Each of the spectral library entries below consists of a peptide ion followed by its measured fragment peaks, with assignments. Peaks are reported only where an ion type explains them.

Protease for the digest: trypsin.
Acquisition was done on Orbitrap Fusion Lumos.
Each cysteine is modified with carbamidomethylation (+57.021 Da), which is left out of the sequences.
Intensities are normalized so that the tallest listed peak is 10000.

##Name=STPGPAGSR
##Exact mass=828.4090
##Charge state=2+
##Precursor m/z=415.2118
544.282, 10000 y6 | 641.333, 9766 y7 | 321.170, 5527 y7(2+) | 487.263, 5073 y5 | 244.134, 4675 y5(2+) | 161.092, 3992 a2 | 171.076, 3086 b2-H2O | 155.081, 2900 internal PG |
175.118, 2844 y1 | 390.209, 2505 y4 | 127.086, 2081 internal PG-CO | 319.174, 1792 y3 | 189.086, 1653 b2 | 312.169, 1282 y7-H2O(2+)
How sure: high